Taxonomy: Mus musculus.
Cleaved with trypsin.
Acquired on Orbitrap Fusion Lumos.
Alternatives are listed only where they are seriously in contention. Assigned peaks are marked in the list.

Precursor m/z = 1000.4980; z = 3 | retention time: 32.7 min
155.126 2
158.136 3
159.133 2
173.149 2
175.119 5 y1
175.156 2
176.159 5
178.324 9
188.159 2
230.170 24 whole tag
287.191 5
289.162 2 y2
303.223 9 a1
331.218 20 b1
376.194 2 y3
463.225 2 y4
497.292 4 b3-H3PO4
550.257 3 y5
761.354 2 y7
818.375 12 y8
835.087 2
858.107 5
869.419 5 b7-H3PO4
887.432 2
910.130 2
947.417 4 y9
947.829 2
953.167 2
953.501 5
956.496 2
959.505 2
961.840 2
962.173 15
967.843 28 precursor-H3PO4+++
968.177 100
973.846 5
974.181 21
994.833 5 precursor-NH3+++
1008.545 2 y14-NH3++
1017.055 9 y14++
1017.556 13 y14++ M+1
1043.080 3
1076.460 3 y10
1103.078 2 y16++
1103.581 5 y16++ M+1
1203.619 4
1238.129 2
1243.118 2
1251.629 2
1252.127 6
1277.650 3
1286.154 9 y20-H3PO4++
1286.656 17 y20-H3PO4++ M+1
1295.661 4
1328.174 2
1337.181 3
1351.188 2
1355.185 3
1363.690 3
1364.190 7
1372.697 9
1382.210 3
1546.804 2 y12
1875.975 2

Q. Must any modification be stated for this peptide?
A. Yes, list a TMT 6/10/11-plex tag on the N-terminus, phosphorylation on S3, a TMT 6/10/11-plex tag on K8 and a TMT 6/10/11-plex tag on K11.

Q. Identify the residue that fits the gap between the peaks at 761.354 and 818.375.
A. Peak-to-peak difference 57.021; matches glycine (G), residue mass 57.021.

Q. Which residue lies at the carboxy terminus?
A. Arginine, symbol R.

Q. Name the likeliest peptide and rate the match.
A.
#1 [+229.1629]-TPS[+79.9663]AEGDK[+229.1629]ELK[+229.1629]EEGPNSSSNR - 99%

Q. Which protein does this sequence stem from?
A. Transforming, acidic coiled-coil containing protein 2 (Tacc2, E9Q8T1), residues 164 to 184.

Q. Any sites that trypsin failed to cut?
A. 2 found, after K8 and K11.

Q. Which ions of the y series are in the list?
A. y1, y2, y3, y4, y5, y7, y8, y9, y10, y12, y14 and y16.

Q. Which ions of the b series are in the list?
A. b1.